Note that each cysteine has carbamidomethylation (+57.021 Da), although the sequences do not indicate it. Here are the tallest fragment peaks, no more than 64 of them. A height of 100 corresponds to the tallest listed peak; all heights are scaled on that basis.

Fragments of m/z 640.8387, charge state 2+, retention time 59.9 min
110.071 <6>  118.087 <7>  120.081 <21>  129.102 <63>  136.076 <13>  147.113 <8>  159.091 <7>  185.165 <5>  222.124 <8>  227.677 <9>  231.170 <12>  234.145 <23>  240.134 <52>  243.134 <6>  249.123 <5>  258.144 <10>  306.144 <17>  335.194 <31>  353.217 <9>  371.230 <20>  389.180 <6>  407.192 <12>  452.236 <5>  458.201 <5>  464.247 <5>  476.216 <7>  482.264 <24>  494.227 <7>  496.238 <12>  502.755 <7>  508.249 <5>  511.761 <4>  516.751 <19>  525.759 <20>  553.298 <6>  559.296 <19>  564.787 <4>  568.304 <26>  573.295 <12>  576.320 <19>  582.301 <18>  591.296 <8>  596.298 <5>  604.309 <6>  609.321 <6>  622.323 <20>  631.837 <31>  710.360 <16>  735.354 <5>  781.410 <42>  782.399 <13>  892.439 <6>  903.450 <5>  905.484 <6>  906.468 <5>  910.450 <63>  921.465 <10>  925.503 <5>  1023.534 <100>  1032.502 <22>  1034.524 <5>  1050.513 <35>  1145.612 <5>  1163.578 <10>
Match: EKLEATINELV and a sodium ion in place of a proton (+21.982 Da), position not fixed by the fragments
Confidence in the match: 0.90
Taxon: Homo sapiens
Peak assignments:
m/z 118.09: y1
m/z 231.17: y2
m/z 240.13: b2-H2O
m/z 243.13: internal LE
m/z 258.14: b2
m/z 353.22: b3-H2O
m/z 371.23: b3
m/z 482.26: b4-H2O
m/z 496.24: y4
m/z 516.75: b9-H2O 2+
m/z 525.76: b9 2+
m/z 553.30: b5-H2O
m/z 573.30: b10-H2O 2+
m/z 576.32: y10 2+
m/z 582.30: b10 2+
m/z 609.32: y5
m/z 631.84: prec-H2O 2+
m/z 710.36: y6
m/z 781.41: y7
m/z 892.44: y8-H2O
m/z 910.45: y8
m/z 1023.53: y9
m/z 1032.50: b9-H2O
m/z 1050.51: b9
m/z 1163.58: b10

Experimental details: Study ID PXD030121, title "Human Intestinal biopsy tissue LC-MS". The specimen is from Homo sapiens. Sample details: material: colon biopsy tissue; clinical group: severe ulcerative colitis; treatment: none (no infliximab history). Proteins were digested with trypsin. The instrument in this experiment was Orbitrap Exploris 480; ions were fragmented by HCD.